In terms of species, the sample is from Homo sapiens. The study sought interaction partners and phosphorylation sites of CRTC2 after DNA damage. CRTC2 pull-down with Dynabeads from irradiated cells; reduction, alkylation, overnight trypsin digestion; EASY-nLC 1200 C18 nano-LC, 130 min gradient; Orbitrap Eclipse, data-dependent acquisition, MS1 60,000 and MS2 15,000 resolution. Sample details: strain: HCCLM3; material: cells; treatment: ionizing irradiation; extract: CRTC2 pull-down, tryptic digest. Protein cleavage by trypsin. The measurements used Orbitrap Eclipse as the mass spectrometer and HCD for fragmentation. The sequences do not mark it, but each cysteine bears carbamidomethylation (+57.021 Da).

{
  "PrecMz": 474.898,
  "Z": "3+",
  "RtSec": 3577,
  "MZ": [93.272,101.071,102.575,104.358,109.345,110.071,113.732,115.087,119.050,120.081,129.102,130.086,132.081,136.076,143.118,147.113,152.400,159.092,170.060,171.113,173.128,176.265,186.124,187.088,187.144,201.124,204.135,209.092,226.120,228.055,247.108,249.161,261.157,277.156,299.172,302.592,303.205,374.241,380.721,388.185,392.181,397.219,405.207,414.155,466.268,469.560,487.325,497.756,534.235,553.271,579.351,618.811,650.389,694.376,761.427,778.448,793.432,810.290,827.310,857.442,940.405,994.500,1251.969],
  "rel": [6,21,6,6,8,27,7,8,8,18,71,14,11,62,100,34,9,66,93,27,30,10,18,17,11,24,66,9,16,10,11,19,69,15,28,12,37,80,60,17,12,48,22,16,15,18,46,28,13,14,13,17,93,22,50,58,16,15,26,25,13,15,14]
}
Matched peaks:
m/z 147.113: y_1 +K
m/z 204.135: y_2 +G
m/z 303.205: y_3 +V
m/z 466.268: y_4 +Y
m/z 579.351: y_5 +L
m/z 694.376: y_6 +D
m/z 857.442: y_7 +Y
m/z 994.500: y_8 +H
m/z 497.756: y_8²⁺
m/z 618.811: y_10²⁺ +NQ
m/z 129.102: y_1-H2O
m/z 130.086: y_1-NH3
m/z 186.124: y_2-H2O
m/z 553.271: y_9-NH3²⁺
m/z 827.310: b_6-NH3
m/z 414.155: b_6-NH3²⁺
m/z 940.405: b_7-NH3
m/z 392.181: internal YDL
m/z 101.071: Q immonium
m/z 110.071: H immonium
m/z 136.076: Y immonium
m/z 159.092: W immonium
Putative peptide: WNQHYDLYVGK [99%]
Formula: C67H91N17O18 | Share of listed intensity explained: 36% | Cleavages seen: 9 of 10 | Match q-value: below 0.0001 | Taxon: Homo sapiens